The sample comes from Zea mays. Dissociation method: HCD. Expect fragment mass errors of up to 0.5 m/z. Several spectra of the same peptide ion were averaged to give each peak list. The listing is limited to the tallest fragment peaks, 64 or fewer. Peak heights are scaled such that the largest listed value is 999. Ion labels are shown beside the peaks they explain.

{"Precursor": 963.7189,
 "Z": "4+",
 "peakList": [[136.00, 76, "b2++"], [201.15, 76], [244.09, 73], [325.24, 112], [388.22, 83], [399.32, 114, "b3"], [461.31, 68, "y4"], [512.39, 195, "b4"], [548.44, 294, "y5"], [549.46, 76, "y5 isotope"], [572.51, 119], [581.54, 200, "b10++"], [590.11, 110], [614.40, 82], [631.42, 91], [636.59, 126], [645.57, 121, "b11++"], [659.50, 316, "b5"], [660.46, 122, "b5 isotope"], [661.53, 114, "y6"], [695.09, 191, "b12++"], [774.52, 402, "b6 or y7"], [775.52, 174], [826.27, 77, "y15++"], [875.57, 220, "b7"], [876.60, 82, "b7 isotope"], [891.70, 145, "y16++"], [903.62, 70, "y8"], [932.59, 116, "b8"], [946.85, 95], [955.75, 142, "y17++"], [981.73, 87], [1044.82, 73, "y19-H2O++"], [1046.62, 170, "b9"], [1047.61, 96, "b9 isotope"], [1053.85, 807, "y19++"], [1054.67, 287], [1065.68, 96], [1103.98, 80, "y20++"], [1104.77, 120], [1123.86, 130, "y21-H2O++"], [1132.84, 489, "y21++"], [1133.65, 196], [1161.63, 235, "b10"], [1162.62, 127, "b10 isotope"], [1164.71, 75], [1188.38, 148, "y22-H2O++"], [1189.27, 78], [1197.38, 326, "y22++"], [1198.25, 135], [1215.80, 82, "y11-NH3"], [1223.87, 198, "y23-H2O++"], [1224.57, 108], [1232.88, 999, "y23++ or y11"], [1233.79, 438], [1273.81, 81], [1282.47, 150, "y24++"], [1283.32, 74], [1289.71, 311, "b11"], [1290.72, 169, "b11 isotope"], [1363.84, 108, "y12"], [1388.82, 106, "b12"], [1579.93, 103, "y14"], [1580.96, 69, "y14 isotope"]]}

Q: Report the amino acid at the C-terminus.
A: Residue: lysine (K).

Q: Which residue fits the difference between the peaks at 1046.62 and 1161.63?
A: They sit 115.01 apart, and that matches aspartate (D) (residue mass 115.03).

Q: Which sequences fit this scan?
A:
#1 RIELFDTGNDQVAEGTPVQMASEMSNQELISTGRK: 99%

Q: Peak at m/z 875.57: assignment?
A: The signal at m/z 875.57 is annotated b7: the first 7 residues (RIELFDT), charge 1+.

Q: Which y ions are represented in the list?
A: y4, y5, y6, y8, y12, y14, y15, y16, y17, y19, y20, y21, y22 and y24.

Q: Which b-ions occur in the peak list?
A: b2, b3, b4, b5, b7, b8, b9, b10, b11 and b12.